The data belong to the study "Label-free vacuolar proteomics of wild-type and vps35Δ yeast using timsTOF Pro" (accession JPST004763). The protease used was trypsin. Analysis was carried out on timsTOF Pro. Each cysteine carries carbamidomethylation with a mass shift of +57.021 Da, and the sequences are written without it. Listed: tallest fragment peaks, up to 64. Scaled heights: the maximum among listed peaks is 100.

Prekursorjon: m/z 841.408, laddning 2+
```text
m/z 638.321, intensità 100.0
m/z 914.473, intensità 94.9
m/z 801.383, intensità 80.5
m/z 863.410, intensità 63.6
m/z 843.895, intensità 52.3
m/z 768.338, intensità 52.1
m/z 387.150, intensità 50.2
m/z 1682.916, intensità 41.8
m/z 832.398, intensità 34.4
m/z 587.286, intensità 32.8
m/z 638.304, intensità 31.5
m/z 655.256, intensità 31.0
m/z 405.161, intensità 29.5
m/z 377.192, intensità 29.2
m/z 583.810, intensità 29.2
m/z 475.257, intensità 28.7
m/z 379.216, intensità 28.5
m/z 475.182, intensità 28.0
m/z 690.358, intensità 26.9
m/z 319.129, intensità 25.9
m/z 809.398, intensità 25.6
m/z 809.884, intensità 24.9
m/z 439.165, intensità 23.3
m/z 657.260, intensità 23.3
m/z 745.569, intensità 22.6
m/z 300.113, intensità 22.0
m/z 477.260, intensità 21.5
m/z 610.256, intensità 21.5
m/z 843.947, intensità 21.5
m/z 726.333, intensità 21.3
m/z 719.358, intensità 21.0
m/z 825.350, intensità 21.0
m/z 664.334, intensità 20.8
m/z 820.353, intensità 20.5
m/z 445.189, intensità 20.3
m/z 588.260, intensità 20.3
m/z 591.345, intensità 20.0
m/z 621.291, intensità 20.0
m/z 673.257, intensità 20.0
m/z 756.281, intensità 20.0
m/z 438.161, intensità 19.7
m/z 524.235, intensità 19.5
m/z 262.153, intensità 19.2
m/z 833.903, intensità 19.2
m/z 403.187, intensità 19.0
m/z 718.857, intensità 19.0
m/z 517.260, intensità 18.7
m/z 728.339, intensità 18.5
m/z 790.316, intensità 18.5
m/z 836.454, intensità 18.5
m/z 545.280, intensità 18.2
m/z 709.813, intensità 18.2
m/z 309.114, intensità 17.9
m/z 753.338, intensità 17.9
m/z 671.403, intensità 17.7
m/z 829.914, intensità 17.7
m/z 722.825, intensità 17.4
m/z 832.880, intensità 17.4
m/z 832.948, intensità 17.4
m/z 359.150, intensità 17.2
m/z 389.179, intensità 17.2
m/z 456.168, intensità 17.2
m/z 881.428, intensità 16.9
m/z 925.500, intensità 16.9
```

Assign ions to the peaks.
y2 at 262.153; y4 at 475.257; y5 at 638.321; y6 at 801.383; y7 at 914.473; b4 at 405.161; b6 at 655.256; b7 at 768.338; b8 at 881.428; y5-NH3 at 621.291; b4-H2O at 387.150; b8-H2O at 863.410; prec-H2O 2+ at 832.398; prec-NH3 2+ at 832.880

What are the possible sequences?
SSETSYLLYYVNSR (99%)

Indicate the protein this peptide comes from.
Protein EFR3 (EFR3, Q03653), residues 33 to 46.

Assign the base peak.
m/z 638.321: y5, the last 5 residues (YVNSR), charge 1+.

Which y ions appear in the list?
y2, y4, y5, y6 and y7.